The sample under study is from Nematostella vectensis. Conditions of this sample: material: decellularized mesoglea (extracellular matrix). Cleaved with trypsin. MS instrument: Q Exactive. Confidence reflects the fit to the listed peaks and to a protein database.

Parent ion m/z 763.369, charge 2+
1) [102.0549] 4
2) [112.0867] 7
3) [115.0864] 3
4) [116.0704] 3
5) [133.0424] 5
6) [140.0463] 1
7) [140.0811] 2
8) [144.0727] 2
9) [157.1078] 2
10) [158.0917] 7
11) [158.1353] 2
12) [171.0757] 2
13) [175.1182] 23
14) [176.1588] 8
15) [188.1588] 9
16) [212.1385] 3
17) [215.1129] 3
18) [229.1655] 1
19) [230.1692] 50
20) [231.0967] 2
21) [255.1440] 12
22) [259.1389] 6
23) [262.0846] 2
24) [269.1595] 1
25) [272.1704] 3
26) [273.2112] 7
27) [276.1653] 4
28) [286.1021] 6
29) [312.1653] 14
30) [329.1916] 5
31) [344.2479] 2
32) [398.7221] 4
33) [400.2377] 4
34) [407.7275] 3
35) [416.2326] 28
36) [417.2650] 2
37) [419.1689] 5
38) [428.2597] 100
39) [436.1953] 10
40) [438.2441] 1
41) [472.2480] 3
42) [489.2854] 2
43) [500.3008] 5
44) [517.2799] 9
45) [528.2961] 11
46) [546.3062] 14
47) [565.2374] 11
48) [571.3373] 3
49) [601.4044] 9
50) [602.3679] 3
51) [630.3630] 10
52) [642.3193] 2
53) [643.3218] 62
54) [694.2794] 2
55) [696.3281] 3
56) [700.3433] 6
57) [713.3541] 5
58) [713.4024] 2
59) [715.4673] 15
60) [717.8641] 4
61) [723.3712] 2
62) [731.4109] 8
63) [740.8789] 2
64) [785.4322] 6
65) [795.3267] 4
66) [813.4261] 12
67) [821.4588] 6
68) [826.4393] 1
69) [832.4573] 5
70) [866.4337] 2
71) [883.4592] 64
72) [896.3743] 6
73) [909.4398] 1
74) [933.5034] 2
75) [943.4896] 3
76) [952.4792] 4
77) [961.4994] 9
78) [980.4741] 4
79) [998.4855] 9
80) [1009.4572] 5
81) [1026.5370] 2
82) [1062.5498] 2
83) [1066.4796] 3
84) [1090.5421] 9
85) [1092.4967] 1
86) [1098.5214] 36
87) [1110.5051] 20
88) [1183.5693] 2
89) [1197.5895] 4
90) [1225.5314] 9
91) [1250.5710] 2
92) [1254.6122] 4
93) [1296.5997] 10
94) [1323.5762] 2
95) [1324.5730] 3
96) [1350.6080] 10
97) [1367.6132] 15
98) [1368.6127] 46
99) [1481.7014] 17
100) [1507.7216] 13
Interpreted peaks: 175.1182 [y_1 +R] | 276.1653 [y_2 +T] | 436.1953 [y_3 +C(cam)] | 565.2374 [y_4 +E] | 694.2794 [y_5 +E] | 795.3267 [y_6 +T] | 896.3743 [y_7 +T] | 1009.4572 [y_8 +L] | 1110.5051 [y_9 +T] | 1225.5314 [y_10 +D] | 416.2326 [b_2 +(tmt)-AD] | 517.2799 [b_3 +T] | 630.3630 [b_4 +L] | 731.4109 [b_5 +T] | 832.4573 [b_6 +T] | 961.4994 [b_7 +E] | 1090.5421 [b_8 +E] | 1250.5710 [b_9 +C(cam)] | 157.1078 [y_1-H2O] | 158.0917 [y_1-NH3] | 259.1389 [y_2-NH3] | 419.1689 [y_3-NH3] | 1092.4967 [y_9-H2O] | 713.4024 [b_5-H2O] | 943.4896 [b_7-H2O] | 273.2112 [a_1] | 489.2854 [a_3] | 602.3679 [a_4] | 933.5034 [a_7] | 1062.5498 [a_8] | 102.0549 [Imm-E] | 112.0867 [Imm-R-NH3] | 133.0424 [Imm-C(cam)] | 230.1692 [cleaved tag]
Assignment: (tmt)-ADTLTTEEC(cam)TR - 0.99
PTMs: a TMT 6/10/11-plex tag on the N-terminus and carbamidomethylation on C9
Intensity explained: 31%
Bonds covered: 10 of 10
Species: Nematostella vectensis
Precursor neutral mass: 1524.723 Da
Order not shown by the fragments: none